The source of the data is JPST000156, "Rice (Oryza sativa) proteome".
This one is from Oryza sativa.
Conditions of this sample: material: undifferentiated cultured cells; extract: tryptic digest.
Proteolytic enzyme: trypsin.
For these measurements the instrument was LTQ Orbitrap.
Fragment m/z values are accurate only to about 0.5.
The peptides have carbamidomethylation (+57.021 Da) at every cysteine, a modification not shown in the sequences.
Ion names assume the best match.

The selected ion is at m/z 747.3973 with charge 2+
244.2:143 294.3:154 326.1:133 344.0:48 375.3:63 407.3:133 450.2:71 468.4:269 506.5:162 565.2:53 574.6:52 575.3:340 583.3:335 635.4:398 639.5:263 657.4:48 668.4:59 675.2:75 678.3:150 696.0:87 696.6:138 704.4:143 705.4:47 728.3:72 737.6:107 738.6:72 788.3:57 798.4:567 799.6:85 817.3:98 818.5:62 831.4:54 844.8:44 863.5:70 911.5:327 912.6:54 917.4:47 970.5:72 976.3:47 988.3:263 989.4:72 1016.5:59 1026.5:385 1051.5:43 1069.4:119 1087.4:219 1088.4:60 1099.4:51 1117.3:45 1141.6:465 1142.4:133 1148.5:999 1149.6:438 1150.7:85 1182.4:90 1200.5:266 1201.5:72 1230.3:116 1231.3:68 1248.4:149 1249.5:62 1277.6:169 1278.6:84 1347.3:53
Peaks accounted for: y2+ = 294.3; y3+ = 407.3; b4-H2O+ = 450.2; b4+ = 468.4; y4+ = 506.5; b5-H2O+ = 565.2; b5+ = 583.3; y5+ = 635.4; a6+ = 668.4; b6-H2O+ = 678.3; b6+ = 696.6; y6+ = 798.4; y6+ iso1 = 799.6; a7+ = 831.4; y7+ = 911.5; y7+ iso1 = 912.6; b8-H2O+ = 970.5; b8+ = 988.3; b8+ iso1 = 989.4; y8+ = 1026.5; b9-H2O+ = 1069.4; b9+ = 1087.4; b9+ iso1 = 1088.4; y9+ = 1141.6; y9+ iso1 = 1142.4; b10-H2O+ = 1182.4; b10+ = 1200.5; b10+ iso1 = 1201.5
Best match: [Gln->pyro-Glu]-QLKDDIYEVIFK
Probability correct: 0.99
PTMs: cyclisation to pyroglutamate on the N-terminus | Formula: C71H108N14O21 | Share of listed intensity explained: 54% | Bond coverage: 8 of 11 | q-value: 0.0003 | Taxon: Oryza sativa | Observed mass: 1492.780 Da